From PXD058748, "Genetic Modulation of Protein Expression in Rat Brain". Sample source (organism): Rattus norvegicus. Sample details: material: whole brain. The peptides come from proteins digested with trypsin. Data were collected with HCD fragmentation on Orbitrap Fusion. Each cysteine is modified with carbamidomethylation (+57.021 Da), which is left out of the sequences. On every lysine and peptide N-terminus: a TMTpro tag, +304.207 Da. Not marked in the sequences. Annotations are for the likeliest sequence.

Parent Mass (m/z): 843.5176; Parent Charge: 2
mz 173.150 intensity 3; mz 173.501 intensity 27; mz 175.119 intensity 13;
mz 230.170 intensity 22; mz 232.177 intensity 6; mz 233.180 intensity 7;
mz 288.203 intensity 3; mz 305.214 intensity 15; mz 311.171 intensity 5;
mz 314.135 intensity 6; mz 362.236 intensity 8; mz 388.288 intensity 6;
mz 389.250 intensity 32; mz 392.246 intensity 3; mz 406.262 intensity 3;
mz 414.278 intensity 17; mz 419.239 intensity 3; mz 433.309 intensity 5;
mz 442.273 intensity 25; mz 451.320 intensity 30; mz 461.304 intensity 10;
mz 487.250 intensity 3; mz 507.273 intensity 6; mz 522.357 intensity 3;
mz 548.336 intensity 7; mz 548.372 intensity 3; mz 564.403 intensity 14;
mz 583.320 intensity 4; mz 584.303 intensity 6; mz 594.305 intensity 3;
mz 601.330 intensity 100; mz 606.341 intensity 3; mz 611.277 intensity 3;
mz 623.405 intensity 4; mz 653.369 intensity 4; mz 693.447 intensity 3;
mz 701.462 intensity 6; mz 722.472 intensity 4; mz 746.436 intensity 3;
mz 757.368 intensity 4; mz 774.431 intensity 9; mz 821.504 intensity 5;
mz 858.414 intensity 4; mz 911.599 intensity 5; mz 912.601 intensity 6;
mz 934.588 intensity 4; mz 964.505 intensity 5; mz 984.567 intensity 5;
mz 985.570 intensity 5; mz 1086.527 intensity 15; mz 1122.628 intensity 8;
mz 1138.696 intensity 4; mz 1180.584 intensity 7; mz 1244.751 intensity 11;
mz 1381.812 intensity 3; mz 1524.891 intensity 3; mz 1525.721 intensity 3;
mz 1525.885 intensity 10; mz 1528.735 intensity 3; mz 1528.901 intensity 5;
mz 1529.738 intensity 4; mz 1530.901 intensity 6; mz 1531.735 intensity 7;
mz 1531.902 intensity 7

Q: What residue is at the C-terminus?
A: Lysine, K.

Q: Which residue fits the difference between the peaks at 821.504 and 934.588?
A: A residue mass of 113.084, that of leucine or isoleucine (L/I), matches the observed gap of 113.084.

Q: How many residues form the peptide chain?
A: Number of residues: 9.

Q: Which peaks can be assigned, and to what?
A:
y1: 451.320
y2: 564.403
y3: 693.447
y4: 821.504
y5: 934.588
y8: 1244.751
b1: 442.273
b3: 653.369
b7: 1122.628
y1-18: 433.309
a1: 414.278
int(PNV): 311.171
intact tag: 305.214

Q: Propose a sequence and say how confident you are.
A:
- HPNVIQELK (highly likely)
- GVSPEPIHLK at M+1 (less likely)
Looks chimeric with: SDSYTLDPDTLR (2+, m/z 843.93): y1 175.119, y2 288.203, y3 389.250, b2 507.273, b3 594.305, y5 601.330, b4 757.368, b5 858.414, b7 1086.527, y10 1180.584